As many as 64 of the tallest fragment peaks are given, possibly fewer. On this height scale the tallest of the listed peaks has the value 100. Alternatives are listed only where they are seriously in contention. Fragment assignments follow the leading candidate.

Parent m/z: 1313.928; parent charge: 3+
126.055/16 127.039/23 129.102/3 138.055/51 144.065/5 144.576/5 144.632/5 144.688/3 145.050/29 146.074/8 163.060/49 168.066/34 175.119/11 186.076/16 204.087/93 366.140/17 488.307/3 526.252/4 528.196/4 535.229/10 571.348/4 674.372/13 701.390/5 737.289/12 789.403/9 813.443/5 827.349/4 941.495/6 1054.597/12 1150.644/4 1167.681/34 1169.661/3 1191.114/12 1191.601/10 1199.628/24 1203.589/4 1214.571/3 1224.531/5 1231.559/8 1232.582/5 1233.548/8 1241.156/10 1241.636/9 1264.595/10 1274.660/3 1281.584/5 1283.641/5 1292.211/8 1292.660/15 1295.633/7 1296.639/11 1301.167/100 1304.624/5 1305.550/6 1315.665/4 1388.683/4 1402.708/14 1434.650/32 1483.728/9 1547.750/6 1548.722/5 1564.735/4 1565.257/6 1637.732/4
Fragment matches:
  175.119 y1
  535.229 y4
  737.289 y6
  1231.559 y11
  571.348 b5
  813.443 b7
  941.495 b8
  1054.597 b9
  1167.681 b10
  1150.644 b10-NH3
  138.055 HexNAc fragment oxonium
  144.065 HexNAc fragment oxonium
  168.066 HexNAc-2H2O oxonium
  186.076 HexNAc-H2O oxonium
  204.087 HexNAc oxonium
  366.140 HexHexNAc oxonium
  528.196 Hex2HexNAc oxonium
  1199.628 Y0^2
  1301.167 Y1^2
  1402.708 Y2^2
  1483.728 Y3^2
  1564.735 Y4^2
Leading candidate: KIESINQQLLPLGN(HexNAc2Hex7)ISDNMDR as its M+1 isotope
Estimated probability: 0.90
Not ruled out: none
Elemental formula: C159H268N32O80S
Theoretical neutral mass: 3937.7607 Da
Backbone bonds with an ion: 8 of 20
Protein: Laminin subunit alpha-3 (LAMA3, Q16787)
Location: 2352-2372
Organism: Homo sapiens
Observed mass: 3938.762 Da (M+1 peak)

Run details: Source species: Homo sapiens. The sample: material: integrin adhesion complexes from keratinocytes; time: 72 h culture; extract: DTBP-crosslinked integrin adhesion complex isolation, in-gel trypsin digestion. Digestion was done with trypsin. The mass spectrometer was Q Exactive HF.